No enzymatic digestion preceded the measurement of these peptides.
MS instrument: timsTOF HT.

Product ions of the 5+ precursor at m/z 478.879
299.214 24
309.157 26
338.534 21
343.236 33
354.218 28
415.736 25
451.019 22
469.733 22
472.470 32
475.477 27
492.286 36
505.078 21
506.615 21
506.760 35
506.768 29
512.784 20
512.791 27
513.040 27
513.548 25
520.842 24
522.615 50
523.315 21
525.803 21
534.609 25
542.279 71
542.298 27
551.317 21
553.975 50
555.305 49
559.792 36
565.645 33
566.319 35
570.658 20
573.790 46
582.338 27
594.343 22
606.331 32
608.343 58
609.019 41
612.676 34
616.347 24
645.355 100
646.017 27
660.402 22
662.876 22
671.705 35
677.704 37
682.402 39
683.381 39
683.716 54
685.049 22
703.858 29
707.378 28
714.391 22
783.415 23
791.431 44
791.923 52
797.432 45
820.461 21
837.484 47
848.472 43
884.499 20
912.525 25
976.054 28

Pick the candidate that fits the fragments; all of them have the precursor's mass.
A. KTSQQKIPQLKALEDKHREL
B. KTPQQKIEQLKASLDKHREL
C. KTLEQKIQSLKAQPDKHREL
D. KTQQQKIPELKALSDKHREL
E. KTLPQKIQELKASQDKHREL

Select E (KTLPQKIQELKASQDKHREL). Matches (b and y ions) = 2 for A, 2 for B, 4 for C, 2 for D and 12 for E.

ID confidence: firm
Peak assignments:
| m/z | ion |
|---|---|
| 682.402 | y5 |
| 797.432 | y6 |
| 506.760 | y8^2 |
| 542.279 | y9^2 |
| 606.331 | y10^2 |
| 662.876 | y11^2 |
| 791.431 | y13^2 |
| 565.645 | y14^3 |
| 608.343 | y15^3 |
| 976.054 | y16^2 |
| 683.381 | y17^3 |
| 343.236 | b3 |
| 551.317 | b5-NH3 |
| 475.477 | prec-NH3^5 |
| 354.218 | int. PQK |
| 683.716 | y17^3 M+1 |